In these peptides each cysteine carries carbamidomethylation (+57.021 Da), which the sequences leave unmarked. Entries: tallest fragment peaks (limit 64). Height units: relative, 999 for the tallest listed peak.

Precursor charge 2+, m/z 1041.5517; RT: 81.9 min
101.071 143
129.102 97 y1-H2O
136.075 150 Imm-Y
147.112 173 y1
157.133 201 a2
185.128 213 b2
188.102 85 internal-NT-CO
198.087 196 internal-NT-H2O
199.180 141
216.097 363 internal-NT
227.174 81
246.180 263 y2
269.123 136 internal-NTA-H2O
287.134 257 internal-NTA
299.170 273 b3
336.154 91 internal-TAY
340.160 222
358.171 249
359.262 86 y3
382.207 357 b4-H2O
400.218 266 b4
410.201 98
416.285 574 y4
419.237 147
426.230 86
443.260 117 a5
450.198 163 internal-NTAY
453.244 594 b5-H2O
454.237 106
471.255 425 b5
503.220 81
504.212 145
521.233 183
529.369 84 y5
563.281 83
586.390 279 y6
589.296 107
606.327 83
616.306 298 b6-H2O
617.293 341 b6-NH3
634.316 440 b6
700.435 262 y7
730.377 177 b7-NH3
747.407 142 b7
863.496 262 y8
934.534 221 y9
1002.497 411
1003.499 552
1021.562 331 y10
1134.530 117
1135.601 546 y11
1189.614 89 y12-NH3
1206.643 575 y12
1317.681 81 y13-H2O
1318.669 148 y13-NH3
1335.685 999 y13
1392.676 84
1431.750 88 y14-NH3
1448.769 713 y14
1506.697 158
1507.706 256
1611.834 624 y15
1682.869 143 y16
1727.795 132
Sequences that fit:
1. AINTAYIEANSAYNGIGIVK - 99%
Mods: none
Formula: C93H148N24O30
Monoisotopic mass: 2081.0793 Da
Bonds covered: 18 of 19
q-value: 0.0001
Order not shown by the fragments: A1-I2

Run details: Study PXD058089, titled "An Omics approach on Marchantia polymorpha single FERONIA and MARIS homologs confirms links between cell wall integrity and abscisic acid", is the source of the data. The sample was prepared from Marchantia polymorpha. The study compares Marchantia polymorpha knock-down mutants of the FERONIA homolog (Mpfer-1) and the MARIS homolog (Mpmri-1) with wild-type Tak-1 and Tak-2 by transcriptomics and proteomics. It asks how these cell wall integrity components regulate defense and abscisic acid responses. Sample conditions: run type: fraction series; material: thallus with rhizoids; pooled conditions: Tak-1, Tak-2, Mpfer-1, Mpmri-1; extract: strong cation exchange fractionation; fraction: SCX fraction 5. The digest was prepared with trypsin. The fragmentation method was HCD, and the measurements were made on Q Exactive Plus.